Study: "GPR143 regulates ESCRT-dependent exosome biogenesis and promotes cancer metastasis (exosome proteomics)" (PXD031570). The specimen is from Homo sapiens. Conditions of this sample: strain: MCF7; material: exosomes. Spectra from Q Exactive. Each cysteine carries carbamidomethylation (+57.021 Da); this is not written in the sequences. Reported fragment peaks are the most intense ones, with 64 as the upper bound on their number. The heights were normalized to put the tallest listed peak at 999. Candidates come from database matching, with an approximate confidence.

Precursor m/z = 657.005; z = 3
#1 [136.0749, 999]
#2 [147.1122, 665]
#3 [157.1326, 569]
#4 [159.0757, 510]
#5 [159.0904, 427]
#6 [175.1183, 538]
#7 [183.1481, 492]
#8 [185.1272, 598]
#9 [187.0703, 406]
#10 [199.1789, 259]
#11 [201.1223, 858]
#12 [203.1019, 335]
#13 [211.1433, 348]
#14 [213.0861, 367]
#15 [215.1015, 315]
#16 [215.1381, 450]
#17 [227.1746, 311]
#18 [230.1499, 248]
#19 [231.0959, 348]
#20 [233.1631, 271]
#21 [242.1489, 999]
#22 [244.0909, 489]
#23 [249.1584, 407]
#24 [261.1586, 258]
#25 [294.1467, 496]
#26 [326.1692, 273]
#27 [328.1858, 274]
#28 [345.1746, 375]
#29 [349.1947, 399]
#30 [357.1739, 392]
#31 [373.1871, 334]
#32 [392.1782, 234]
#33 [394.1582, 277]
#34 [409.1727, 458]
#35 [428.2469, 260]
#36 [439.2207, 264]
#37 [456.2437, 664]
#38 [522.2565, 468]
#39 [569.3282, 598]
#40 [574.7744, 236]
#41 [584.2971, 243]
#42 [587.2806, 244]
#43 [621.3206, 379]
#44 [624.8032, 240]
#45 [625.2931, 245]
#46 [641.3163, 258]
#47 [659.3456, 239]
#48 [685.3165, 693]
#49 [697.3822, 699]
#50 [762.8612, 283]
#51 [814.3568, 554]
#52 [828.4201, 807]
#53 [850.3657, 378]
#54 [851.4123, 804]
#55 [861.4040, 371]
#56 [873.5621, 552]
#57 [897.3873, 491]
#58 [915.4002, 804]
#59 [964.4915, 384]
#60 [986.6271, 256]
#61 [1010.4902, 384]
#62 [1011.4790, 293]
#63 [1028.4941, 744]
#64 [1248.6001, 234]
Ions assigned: y(1) at 147.1122, y(2) at 294.1467, y(3) at 409.1727, y(4) at 522.2565, y(5) at 685.3165, y(6) at 814.3568, y(7) at 915.4002, y(8) at 1028.4941, b(2) at 242.1489, b(3) at 357.1739, b(4) at 456.2437, b(5) at 569.3282, b(6) at 697.3822, b(7) at 828.4201, y(2)-CH4SO at 230.1499, y(3)-CH4SO at 345.1746, y(5)-CH4SO at 621.3206, y(7)-CH4SO at 851.4123, y(7)-H2O at 897.3873, y(8)-CH4SO at 964.4915, y(8)-H2O at 1010.4902, y(8)-NH3 at 1011.4790, b(4)-NH3 at 439.2207, a(4) at 428.2469, LL-CO internal at 199.1789, TE-CO internal at 203.1019, TE-H2O internal at 213.0861, DV internal at 215.1015, LT internal at 215.1381, LL internal at 227.1746, TE internal at 231.0959, QD internal at 244.0909, DVL internal at 328.1858, LQM internal at 373.1871, YLD internal at 392.1782, TEY internal at 394.1582, immonium Y at 136.0749
First choice: IQDVLQMLLTEYLDM(ox)K
ID confidence: confident
Modifications: oxidation on M15; Calculated mass: 1967.9948 Da; Explained intensity: 64%; Backbone bonds with an ion: 14 of 15; Measured neutral mass: 1967.993 Da